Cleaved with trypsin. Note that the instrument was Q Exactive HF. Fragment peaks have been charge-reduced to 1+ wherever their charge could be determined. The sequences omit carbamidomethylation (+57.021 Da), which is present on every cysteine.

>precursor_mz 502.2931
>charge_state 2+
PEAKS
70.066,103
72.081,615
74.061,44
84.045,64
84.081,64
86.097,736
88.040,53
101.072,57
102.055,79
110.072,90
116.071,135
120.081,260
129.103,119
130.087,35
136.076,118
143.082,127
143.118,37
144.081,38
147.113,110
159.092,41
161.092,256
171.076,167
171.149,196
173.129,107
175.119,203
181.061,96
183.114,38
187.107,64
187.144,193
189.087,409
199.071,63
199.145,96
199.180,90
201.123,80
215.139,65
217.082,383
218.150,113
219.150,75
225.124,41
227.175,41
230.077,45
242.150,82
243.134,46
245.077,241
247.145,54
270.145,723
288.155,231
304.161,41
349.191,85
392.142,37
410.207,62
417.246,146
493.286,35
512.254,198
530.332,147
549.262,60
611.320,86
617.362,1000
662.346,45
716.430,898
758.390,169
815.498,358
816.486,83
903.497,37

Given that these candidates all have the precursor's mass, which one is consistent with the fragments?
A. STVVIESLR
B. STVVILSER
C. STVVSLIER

C fits best. Number of matched b and y ions: 6 for A, 7 for B and 9 for C.

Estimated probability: 99%
Identified fragments: 72.08 (V immonium), 74.06 (T immonium), 84.05 (E-H2O immonium), 86.10 (L/I immonium), 102.06 (E immonium), 161.09 (a2+), 171.08 (b2-H2O+), 171.15 (internal-VV-CO), 173.13 (internal-TV-CO), 175.12 (y1+), 183.11 (internal-TV-H2O), 187.11 (internal-VS), 189.09 (b2+), 199.15 (internal-VV), 199.18 (internal-LI-CO), 201.12 (internal-TV), 215.14 (internal-IE-CO), 225.12 (internal-IE-H2O), 227.18 (internal-LI), 243.13 (internal-IE), 270.15 (b3-H2O+), 288.16 (b3+), 304.16 (y2+), 417.25 (y3+), 493.29 (prec-H2O++), 530.33 (y4+), 617.36 (y5+), 716.43 (y6+), 815.50 (y7+)